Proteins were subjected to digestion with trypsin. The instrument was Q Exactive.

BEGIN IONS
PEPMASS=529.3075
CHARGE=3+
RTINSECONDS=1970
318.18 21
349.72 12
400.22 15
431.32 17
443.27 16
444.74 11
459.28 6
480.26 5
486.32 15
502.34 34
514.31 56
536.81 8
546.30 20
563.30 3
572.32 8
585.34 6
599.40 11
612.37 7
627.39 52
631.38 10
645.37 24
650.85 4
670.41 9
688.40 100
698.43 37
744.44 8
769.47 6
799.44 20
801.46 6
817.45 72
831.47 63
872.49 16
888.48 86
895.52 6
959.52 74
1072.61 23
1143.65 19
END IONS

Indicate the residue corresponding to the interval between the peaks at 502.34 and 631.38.
A gap of 129.04 fits glutamate (E), residue mass 129.04.

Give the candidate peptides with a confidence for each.
PVVFALAAEGEAGVKK
Confidence: 0.99
Other possibilities: n/a

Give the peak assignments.
int VFA (318.18), y8-H2O^2 (400.22), b4 (443.27), y9^2 (444.74), y10^2 (480.26), y5 (502.34), b5 (514.31), y11^2 (536.81), y12^2 (572.32), a6 (599.40), b6 (627.39), y6 (631.38), y7 (688.40), b7 (698.43), b8 (769.47), y8-H2O (799.44), y8 (817.45), y9 (888.48), y10 (959.52), y11 (1072.61), y12 (1143.65)

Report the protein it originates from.
Glycolate oxidase 2 (GLO2, Q9LRS0), residues 310 to 325 (not unique: other genes encoding it, 4).

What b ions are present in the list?
b4, b5, b6, b7 and b8.

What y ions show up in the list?
y5, y6, y7, y8, y9, y10, y11 and y12.